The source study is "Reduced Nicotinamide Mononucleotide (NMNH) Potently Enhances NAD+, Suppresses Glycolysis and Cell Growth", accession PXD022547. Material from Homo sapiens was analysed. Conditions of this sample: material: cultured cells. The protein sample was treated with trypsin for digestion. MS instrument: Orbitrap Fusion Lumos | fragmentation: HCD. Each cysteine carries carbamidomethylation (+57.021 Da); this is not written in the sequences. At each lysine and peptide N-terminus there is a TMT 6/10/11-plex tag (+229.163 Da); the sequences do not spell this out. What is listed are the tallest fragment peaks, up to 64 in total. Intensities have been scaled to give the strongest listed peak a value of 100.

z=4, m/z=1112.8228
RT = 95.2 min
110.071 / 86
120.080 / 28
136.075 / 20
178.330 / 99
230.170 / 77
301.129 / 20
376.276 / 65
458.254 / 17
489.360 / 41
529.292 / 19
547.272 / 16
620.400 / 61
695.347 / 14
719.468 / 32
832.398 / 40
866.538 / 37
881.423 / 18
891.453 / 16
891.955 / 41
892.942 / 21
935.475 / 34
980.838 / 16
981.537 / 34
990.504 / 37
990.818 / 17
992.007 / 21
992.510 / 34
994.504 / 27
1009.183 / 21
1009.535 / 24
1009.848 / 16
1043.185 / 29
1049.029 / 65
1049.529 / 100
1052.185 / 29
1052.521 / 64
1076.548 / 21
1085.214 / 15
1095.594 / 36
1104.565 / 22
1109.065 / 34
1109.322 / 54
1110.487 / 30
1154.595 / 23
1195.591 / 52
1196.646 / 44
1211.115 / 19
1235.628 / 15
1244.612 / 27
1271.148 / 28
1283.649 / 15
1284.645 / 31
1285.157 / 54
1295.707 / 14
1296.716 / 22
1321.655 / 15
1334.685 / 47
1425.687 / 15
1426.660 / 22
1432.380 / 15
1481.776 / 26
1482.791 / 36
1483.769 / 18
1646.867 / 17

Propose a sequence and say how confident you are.
- NNASTDYDLSDKSINPLGGFVHYGEVTNDFVMLK - 99%

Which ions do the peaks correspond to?
376.276 -> y1 | 489.360 -> y2 | 620.400 -> y3 | 719.468 -> y4 | 866.538 -> y5 | 1095.594 -> y7 | 1196.646 -> y8 | 1295.707 -> y9 | 1481.776 -> y11 | 891.453 -> y13^2+ | 458.254 -> b2 | 529.292 -> b3 | 832.398 -> b6 | 1110.487 -> b8 | 891.955 -> b12^2+ | 935.475 -> b13^2+ | 992.007 -> b14^2+ | 1049.029 -> b15^2+ | 1211.115 -> b19^2+ | 1284.645 -> b20^2+ | 110.071 -> H immonium | 120.080 -> F immonium | 136.075 -> Y immonium | 230.170 -> tag ion | 992.510 -> b14^2+ 13C | 1049.529 -> b15^2+ 13C | 1285.157 -> b20^2+ 13C | 1482.791 -> y11 13C

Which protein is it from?
Large ribosomal subunit protein uL3 (RPL3, P39023), residues 301 to 334.

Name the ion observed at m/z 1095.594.
The signal at m/z 1095.594 is annotated y7: the last 7 residues (NDFVMLK), charge 1+.

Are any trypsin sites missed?
Missed cleavage count: 1; located after K12.

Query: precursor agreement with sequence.
Calculated m/z 1112.8226 implies an error of +0.1 ppm.